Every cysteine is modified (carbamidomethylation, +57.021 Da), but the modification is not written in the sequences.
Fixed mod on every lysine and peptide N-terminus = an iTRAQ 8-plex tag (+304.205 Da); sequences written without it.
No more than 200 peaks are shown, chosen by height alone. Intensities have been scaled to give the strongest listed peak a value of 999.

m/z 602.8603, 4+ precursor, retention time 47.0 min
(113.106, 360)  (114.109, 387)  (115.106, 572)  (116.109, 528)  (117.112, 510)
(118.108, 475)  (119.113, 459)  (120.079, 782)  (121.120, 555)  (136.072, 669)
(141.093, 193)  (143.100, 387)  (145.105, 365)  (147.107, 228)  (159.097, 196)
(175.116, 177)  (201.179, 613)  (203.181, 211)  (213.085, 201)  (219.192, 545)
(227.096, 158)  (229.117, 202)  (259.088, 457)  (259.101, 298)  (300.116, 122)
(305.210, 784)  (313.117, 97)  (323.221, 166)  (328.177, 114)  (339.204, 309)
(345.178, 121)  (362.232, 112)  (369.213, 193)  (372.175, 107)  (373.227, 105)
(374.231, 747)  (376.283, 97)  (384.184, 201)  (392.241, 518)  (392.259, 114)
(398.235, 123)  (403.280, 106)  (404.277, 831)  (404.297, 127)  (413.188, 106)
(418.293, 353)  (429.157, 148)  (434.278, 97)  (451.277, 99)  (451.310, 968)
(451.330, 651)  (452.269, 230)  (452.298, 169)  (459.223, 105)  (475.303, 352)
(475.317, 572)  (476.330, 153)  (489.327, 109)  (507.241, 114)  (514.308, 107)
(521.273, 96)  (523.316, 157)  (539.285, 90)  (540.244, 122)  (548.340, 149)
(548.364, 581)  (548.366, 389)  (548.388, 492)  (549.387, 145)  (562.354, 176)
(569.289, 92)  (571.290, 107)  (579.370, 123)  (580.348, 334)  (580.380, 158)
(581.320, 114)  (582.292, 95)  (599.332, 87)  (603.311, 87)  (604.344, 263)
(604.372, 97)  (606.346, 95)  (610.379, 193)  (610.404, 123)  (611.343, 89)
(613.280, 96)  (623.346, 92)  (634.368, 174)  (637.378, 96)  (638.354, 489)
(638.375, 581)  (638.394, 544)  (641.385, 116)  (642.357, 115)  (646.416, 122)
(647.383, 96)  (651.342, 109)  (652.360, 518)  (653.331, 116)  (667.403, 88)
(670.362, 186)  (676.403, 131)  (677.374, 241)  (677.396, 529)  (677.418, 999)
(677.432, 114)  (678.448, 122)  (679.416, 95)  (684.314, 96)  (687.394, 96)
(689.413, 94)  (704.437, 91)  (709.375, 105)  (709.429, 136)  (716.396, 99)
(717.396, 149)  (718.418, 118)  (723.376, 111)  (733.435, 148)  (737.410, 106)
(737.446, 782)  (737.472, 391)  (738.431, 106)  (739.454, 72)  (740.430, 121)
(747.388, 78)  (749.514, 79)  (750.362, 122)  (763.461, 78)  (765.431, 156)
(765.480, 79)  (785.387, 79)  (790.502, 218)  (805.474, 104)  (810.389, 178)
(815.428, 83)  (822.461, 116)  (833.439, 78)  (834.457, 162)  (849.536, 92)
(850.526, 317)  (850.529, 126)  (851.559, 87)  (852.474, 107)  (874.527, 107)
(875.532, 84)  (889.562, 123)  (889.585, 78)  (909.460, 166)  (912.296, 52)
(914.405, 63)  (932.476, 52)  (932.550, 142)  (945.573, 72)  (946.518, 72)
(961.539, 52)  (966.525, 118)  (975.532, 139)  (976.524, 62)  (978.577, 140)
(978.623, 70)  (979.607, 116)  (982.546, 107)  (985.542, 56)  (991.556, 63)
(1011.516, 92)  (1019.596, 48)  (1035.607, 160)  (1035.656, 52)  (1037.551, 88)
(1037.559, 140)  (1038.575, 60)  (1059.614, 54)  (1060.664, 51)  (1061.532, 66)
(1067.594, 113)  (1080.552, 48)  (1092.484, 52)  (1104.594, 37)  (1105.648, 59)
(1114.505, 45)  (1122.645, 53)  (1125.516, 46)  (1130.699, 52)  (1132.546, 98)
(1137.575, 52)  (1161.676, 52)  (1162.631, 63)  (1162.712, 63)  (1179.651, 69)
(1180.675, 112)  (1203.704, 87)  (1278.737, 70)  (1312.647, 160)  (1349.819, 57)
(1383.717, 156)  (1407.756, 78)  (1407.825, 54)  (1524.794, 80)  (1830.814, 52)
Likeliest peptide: VAYVLQGSGVAGIVLPEK
Confidence in the match: 99%
PTMs: only the fixed ones
Molecular formula: C97[13C]14H186N26[15N]2O30
Theoretical neutral mass: 2407.4300 Da
Precursor error: -7.4 ppm
Bond coverage: 15 of 17
Measured neutral mass: 2407.412 Da
Order taken from the database: A11-I13
Fragment ions:
* 451.310 = y1
* 580.348 = y2
* 677.418 = y3
* 339.204 = y3++
* 790.502 = y4
* 889.562 = y5
* 1130.699 = y8
* 404.277 = b1
* 475.317 = b2
* 638.375 = b3
* 737.446 = b4
* 850.529 = b5
* 978.577 = b6
* 1035.607 = b7
* 1122.645 = b8
* 1179.651 = b9
* 1278.737 = b10
* 562.354 = y2-H2O
* 1162.631 = b9-NH3
* 376.283 = a1
* 610.379 = a3
* 398.235 = VLQG internal
* 136.072 = immonium Y
* 305.210 = tag ion
* 113.106 = reporter
* 114.109 = reporter
* 115.106 = reporter
* 116.109 = reporter
* 117.112 = reporter
* 118.108 = reporter
* 119.113 = reporter
* 121.120 = reporter

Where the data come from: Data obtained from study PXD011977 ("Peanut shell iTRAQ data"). The sample material stems from Arachis hypogaea. The proteins had been digested by trypsin. Mass spectrometer: TripleTOF 5600.